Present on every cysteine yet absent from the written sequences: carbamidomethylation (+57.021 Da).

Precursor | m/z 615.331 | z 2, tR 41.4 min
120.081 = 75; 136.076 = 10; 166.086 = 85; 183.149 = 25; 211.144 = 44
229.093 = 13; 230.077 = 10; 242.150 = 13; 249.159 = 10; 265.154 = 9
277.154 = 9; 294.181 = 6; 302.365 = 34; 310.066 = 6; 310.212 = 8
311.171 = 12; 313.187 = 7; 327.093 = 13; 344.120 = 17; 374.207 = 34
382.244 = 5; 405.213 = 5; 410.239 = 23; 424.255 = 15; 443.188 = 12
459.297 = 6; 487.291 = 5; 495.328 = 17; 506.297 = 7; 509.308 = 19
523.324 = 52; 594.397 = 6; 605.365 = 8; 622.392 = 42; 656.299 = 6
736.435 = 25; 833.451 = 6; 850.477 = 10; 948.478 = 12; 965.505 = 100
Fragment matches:
120.081: imm. F
166.086: y1
183.149: a2
211.144: b2
229.093: int(NN)
230.077: int(ND)
265.154: y2
310.212: b3
311.171: int(PVN)
313.187: int(VNV)
344.120: int(NND)
410.239: int(PVNV)
424.255: b4
443.188: int(VNND)
495.328: a5
506.297: b5-NH3
509.308: int(PVNVV)
523.324: b5
594.397: a6
605.365: b6-NH3
622.392: b6
736.435: b7
833.451: b8-NH3
850.477: b8
948.478: b9-NH3
965.505: b9
Hits:
- LPVNVVNNDVF - high, 98%
Chemical formula: C56H88N14O17
Cleavages seen: 9 of 10
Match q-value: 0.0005
Precursor neutral mass: 1228.647 Da
Order not fixed by the main ion series: L1-P2

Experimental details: The material is from Legionella pneumophila. The peptides result from digestion with trypsin. Instrument: Q Exactive, HCD.